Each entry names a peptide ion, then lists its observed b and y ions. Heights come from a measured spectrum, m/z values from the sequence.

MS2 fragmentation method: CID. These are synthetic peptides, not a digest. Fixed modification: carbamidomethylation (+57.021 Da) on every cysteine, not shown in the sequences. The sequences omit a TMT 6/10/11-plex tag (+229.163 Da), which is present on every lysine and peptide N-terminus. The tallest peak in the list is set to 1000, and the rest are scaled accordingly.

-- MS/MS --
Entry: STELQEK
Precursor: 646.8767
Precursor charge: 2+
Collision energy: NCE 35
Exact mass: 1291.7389
[317.202,160] b1 | [376.276,860] y1 |
[418.250,130] b2 | [505.318,520] y2 |
[547.292,1000] b3 | [633.377,470] y3 |
[660.377,380] b4 | [746.461,670] y4 |
[788.435,440] b5 | [875.504,220] y5 |
[917.478,590] b6 | [976.551,380] y6

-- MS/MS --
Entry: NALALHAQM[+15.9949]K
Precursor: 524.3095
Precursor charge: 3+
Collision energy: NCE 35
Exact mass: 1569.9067
[376.276,333] y1 | [425.261,1000] b6++ |
[430.237,333] y5++ | [460.779,1000] b7++ |
[598.326,222] b9++ | [599.371,444] b4 |
[651.370,444] y3 | [712.456,1000] b5 |
[722.407,444] y4 | [849.514,111] b6

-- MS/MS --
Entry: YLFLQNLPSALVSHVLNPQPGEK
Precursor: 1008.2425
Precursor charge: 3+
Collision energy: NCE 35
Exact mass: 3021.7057
[376.276,140] y1 | [393.234,30] b1 |
[499.777,10] y7++ | [505.318,50] y2 |
[506.318,50] b2 | [556.319,20] y8++ |
[562.340,70] y3 | [653.386,90] b3 |
[659.393,500] y4 | [674.383,50] y10++ |
[717.899,60] y11++ | [766.470,80] b4 |
[767.433,60] y12++ | [787.451,60] y5 |
[823.975,20] y13++ | [859.494,20] y14++ |
[884.504,760] y6 | [894.529,160] b5 |
[903.010,80] y15++ | [907.014,340] b14++ |
[951.536,100] y16++ | [956.548,810] b15++ |
[998.547,250] y7 | [1013.090,110] b16++ |
[1065.099,30] y18++ | [1070.112,1000] b17++ |
[1111.631,440] y8 | [1118.638,70] b18++ |
[1121.656,330] b7 | [1129.129,60] y19++ |
[1182.667,190] b19++ | [1185.671,40] y20++ |
[1210.699,110] y9 | [1218.708,10] b8 |
[1231.194,30] b20++ | [1259.705,90] b21++ |
[1305.740,10] b9 | [1315.747,50] y22++ |
[1324.226,120] b22++ | [1347.758,80] y10 |
[1376.778,70] b10 | [1434.790,120] y11 |
[1489.862,60] b11 | [1533.859,20] y12 |
[1588.930,110] b12 | [1675.962,80] b13 |
[1912.089,10] b15